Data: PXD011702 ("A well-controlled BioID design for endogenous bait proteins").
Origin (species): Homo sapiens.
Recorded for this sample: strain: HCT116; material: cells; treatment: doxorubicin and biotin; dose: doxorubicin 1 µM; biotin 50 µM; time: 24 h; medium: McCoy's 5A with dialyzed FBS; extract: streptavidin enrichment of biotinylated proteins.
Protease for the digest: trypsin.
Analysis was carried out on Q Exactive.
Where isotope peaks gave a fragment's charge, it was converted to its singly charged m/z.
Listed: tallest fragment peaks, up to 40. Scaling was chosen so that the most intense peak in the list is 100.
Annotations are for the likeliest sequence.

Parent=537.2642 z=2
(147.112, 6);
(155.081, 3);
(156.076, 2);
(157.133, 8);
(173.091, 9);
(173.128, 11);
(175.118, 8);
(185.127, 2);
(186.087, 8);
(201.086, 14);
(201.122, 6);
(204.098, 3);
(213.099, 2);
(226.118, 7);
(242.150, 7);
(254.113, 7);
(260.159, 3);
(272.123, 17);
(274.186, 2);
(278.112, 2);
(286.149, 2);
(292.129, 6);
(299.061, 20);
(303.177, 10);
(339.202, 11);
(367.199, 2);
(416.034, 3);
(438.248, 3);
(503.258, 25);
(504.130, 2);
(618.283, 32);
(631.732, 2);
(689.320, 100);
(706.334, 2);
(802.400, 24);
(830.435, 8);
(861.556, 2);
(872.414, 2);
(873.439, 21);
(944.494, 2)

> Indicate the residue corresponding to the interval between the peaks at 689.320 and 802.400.
gap=113.080; residue=leucine or isoleucine (L/I); residue mass=113.084

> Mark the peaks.
157.133: internal AI-CO, 173.091: a2, 175.118: y1, 185.127: internal AI, 201.086: b2, 254.113: b3-H2O, 272.123: b3, 286.149: y2-NH3, 303.177: y2, 367.199: b4-H2O, 503.258: y4, 618.283: y5, 689.320: y6, 802.400: y7, 873.439: y8

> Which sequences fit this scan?
EAAIADAEQR (99%)

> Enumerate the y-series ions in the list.
y1, y2, y4, y5, y6, y7 and y8.

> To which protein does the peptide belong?
Keratin, type II cytoskeletal 8 (KRT8, P05787), residues 332 to 341.

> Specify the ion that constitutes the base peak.
m/z 689.320 corresponds to y6, i.e. the last 6 residues (ADAEQR), charge 1+.